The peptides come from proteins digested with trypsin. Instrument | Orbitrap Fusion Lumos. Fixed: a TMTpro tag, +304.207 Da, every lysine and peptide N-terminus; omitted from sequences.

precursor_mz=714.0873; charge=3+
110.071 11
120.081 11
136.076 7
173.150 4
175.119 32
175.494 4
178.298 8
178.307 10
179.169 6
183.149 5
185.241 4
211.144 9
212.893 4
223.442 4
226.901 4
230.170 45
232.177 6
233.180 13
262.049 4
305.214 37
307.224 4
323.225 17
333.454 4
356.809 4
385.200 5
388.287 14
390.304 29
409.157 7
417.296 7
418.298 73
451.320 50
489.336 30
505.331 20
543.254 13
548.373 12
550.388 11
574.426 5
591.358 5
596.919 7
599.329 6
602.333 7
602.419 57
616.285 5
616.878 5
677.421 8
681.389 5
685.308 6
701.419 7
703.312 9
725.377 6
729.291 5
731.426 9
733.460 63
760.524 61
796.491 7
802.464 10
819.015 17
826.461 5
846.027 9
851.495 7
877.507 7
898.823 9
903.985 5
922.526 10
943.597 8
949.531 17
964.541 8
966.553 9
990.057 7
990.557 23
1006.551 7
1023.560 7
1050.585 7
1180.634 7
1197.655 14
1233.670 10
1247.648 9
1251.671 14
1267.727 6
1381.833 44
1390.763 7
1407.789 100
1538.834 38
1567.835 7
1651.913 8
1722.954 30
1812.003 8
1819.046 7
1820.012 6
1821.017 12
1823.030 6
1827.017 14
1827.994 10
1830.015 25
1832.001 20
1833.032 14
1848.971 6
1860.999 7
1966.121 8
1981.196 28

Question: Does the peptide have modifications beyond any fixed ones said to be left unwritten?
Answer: No.

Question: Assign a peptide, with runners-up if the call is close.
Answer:
1. IALMPLFQAEKDR	confident

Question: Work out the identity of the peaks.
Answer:
| m/z | ion |
|---|---|
| 1407.789 | y9 |
| 418.298 | b1 |
| 733.460 | b4 |
| 602.419 | b3 |
| 1538.834 | y10 |
| 305.214 | cleaved tag |
| 175.119 | y1 |
| 1722.954 | y12 |
| 489.336 | b2 |
| 390.304 | a1 |
| 1197.655 | y7 |
| 120.081 | immonium F |
| 922.526 | y5 |
| 1651.913 | y11 |
| 943.597 | b6 |
| 1966.121 | b12 |
| 1050.585 | y6 |
| 851.495 | y4 |
| 1180.634 | y7-NH3 |
| 1390.763 | y9-NH3 |
| 599.329 | y7²⁺ |
| 574.426 | a3 |
| 826.461 | y11²⁺ |

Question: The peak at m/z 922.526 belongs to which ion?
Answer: The ion y5 gives the peak at m/z 922.526; it corresponds to the last 5 residues (AEKDR), charge 1+.

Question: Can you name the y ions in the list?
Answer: y1, y4, y5, y6, y7, y9, y10, y11 and y12.

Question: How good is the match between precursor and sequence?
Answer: Against the calculated m/z of 714.0863, the error is +1.4 ppm.

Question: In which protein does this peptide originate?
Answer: NADH dehydrogenase [ubiquinone] 1 alpha subcomplex subunit 13 (Ndufa13, Q9ERS2), residues 69 to 81.